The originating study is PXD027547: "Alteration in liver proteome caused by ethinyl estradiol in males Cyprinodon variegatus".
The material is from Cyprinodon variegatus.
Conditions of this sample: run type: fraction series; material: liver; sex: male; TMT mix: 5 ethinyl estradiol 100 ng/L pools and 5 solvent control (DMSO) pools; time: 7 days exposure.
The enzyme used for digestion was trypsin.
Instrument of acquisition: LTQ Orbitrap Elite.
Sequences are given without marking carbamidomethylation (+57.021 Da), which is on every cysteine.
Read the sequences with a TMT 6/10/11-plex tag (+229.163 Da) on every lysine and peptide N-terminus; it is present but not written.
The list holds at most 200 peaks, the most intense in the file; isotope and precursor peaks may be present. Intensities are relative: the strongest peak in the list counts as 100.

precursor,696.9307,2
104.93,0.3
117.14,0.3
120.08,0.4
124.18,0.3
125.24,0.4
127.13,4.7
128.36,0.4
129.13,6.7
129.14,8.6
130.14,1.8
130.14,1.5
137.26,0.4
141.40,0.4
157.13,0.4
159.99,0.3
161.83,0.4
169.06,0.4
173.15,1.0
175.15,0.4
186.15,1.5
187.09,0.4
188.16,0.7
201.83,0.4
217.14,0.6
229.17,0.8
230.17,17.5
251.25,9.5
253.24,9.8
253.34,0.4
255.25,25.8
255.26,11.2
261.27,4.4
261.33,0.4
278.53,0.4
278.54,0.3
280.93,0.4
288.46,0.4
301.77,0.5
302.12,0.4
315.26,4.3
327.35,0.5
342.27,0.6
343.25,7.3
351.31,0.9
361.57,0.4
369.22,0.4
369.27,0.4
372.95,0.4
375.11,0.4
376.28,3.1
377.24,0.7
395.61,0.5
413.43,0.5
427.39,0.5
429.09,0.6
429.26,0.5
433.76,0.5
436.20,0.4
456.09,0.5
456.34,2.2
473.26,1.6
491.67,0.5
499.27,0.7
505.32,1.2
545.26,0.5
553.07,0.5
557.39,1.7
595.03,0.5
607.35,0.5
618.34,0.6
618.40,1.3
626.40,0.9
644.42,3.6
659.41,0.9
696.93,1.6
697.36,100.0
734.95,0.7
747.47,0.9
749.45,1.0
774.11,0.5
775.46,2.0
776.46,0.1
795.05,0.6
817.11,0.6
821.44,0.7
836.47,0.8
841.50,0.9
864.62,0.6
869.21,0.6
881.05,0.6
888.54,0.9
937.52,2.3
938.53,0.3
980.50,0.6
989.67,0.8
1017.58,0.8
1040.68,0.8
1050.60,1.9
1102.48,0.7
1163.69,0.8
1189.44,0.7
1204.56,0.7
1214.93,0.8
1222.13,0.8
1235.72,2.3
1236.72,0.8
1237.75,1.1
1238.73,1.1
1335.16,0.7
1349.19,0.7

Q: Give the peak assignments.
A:
127.13  tag reporter
129.13  tag reporter
129.14  tag reporter
130.14  tag reporter
130.14  tag reporter
230.17  tag ion
315.26  a1
343.25  b1
376.28  y1
456.34  b2
505.32  y2
557.39  b3
618.40  y3
626.40  b4-H2O
644.42  b4
696.93  precursor^2
747.47  a5
749.45  y4
775.46  b5
776.46  b5 iso1
836.47  y5
888.54  b6
937.52  y6
938.53  y6 iso1
1017.58  b7
1050.60  y7

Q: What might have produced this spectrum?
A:
- LITSMLEK: near certain, 99%

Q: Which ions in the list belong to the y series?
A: y1, y2, y3, y4, y5, y6 and y7.